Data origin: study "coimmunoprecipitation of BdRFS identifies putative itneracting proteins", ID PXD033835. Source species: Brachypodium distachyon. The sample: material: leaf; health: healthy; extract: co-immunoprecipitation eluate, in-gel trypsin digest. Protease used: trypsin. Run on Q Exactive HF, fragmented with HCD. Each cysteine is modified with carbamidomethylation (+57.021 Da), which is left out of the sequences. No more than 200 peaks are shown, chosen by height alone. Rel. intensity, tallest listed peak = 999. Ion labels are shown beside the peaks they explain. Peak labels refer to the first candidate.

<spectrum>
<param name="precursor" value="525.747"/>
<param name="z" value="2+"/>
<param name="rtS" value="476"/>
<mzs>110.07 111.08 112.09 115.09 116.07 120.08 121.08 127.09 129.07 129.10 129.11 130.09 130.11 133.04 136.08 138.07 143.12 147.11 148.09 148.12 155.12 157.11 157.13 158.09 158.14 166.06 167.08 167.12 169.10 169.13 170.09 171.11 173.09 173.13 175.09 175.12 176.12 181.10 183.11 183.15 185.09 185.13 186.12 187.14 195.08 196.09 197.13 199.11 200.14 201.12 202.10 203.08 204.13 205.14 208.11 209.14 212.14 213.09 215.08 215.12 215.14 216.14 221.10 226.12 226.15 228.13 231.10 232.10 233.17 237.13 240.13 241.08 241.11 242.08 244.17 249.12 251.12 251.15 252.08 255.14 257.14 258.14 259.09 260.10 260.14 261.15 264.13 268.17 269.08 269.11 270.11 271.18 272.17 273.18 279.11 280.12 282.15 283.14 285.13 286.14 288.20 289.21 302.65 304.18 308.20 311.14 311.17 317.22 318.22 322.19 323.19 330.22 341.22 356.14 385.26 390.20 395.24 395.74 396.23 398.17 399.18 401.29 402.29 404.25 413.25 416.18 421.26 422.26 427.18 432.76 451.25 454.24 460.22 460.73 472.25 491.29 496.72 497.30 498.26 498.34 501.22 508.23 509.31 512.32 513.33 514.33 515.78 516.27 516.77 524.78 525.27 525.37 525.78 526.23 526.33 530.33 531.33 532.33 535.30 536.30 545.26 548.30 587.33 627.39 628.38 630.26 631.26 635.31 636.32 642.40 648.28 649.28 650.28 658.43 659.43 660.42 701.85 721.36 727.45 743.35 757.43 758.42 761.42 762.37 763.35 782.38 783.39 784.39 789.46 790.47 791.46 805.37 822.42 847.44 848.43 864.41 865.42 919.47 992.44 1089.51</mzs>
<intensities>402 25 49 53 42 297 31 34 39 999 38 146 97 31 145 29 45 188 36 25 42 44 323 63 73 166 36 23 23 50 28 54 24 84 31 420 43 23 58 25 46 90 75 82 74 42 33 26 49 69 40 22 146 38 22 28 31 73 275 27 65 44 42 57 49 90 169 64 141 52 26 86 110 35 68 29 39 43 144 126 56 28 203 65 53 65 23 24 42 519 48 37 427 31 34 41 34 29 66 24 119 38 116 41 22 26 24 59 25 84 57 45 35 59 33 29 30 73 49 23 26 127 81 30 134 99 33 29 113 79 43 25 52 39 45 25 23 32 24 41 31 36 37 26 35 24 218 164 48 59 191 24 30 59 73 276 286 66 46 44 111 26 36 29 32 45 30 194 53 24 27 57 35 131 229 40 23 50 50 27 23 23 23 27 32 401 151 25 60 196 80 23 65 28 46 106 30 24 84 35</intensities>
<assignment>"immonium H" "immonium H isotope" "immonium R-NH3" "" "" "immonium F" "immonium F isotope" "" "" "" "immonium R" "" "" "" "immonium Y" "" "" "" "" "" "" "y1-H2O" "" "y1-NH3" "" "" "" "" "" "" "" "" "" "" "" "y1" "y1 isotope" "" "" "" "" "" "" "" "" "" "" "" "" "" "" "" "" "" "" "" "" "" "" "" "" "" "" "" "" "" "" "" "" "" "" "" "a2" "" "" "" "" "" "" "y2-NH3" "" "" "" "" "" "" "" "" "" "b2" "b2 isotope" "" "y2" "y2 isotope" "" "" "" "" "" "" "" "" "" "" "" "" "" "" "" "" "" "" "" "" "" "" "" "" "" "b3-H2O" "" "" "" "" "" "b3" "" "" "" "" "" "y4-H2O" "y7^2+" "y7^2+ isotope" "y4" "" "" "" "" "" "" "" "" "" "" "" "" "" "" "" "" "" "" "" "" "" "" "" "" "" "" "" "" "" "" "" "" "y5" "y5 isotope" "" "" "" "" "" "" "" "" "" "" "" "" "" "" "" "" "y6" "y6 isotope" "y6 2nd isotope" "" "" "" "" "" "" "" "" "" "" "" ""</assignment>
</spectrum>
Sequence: MHFYAEPR
ID confidence: confident, 99%
PTMs: none
Chemical formula: C48H67N13O12S
Backbone bonds with an ion: 6 of 7
From protein: NAD-dependent epimerase/dehydratase domain-containing protein (LOC100829026, I1H2M6)
Residues: 331-338
Termini: one end was not made by the enzyme